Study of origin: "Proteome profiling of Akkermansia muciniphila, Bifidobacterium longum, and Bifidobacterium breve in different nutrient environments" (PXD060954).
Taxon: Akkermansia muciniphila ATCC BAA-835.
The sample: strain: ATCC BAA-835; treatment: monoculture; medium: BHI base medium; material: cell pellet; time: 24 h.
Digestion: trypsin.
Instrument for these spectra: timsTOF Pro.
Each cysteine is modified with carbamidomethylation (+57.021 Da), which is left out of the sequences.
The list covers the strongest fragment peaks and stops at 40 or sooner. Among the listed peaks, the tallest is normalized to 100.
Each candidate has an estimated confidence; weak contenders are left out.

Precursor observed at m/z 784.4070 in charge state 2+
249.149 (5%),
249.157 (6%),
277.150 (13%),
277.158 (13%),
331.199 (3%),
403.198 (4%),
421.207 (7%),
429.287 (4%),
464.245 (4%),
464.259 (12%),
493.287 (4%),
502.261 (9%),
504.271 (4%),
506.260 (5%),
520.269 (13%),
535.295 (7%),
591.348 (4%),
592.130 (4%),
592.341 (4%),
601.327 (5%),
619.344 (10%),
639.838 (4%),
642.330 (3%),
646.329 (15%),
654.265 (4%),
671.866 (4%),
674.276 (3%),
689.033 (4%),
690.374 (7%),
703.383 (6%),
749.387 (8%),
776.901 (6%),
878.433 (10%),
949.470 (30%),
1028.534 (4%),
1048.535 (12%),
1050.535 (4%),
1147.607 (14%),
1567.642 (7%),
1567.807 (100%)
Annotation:
- 249.157: a2
- 277.158: b2
- 403.198: b4-H2O
- 421.207: b4
- 464.259: y4
- 502.261: b5-H2O
- 520.269: b5
- 535.295: y5
- 591.348: a6
- 601.327: b6-H2O
- 619.344: b6
- 646.329: y13++
- 690.374: b7
- 749.387: y7
- 878.433: y8
- 949.470: y9
- 1048.535: y10
- 1147.607: y11
- 1567.807: precursor
Possible sequences:
* YLGSVVAEDVAAFAR, 0.99
Modifications: none | Molecular formula: C71H110N18O22 | Monoisotopic mass: 1566.8042 Da | Mass error: -3.0 ppm | Share of listed intensity explained: 74% | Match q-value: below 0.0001 | Protein match: Chloride channel core (Amuc_2049, B2UP88) | Location: 506-520 | Precursor neutral mass: 1566.799 Da